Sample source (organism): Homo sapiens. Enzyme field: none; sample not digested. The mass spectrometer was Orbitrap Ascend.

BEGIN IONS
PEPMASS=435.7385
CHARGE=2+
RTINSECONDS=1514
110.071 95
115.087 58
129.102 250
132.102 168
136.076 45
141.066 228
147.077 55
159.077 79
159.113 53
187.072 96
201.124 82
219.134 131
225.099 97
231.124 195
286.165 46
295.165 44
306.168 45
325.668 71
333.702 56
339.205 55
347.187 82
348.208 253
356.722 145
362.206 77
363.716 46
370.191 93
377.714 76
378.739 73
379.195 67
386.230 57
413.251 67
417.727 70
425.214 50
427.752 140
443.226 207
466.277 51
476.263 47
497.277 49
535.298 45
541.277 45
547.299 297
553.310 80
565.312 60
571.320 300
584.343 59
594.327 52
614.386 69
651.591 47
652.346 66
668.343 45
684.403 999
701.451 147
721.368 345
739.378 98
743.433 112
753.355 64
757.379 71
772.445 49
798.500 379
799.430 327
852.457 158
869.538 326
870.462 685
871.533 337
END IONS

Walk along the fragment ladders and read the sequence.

The 2+ precursor at m/z 435.7385 corresponds to a neutral mass of 869.462 Da.

Reading from the C-terminal end, the y series starts at water plus a proton (19.018):
y1 132.102: +113.084 = L/I
y2 219.134: +87.032 = S
y3 306.168: +87.034 = S
y4 443.226: +137.058 = H
y5 571.320: +128.094 = K
y6 684.403: +113.083 = L/I
y7 799.430: +115.027 = D
Last y -> MH+ (whole peptide): 71.04 = A

Start at 1.007 (a proton) and follow the b series from the N-terminus:
b? 187.072: +186.065 = a gap (could be W, or A + D, or E + G, in either order)
b? 565.312: +378.240 = residues not identified by this step
b? 652.346: +87.034 = S
b? 739.378: +87.032 = S
From the final b ion to the full peptide (MH+, water subtracted): 113.08 = L/I

The assignment is ADLKHSSL, and calculation gives its mass as 869.461 Da. Telling L from I takes more than these masses.

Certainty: firm, 99%
Peak assignments:
- y6, 684.403
- b7-18, 721.368
- y7, 799.430
- y5, 571.320
- b5-18, 547.299
- y4, 443.226
- y1, 132.102
- y2, 219.134
- b7, 739.378
- internal-HS, 225.099
- b2, 187.072
- immonium H, 110.071
- b7^2, 370.191
- y2-18, 201.124
- y5-18, 553.310
- a2, 159.077
- b6, 652.346
- b5, 565.312
- y6-18^2, 333.702
- internal-LKHS, 466.277
- y4-18, 425.214
- y5^2, 286.165
- y3, 306.168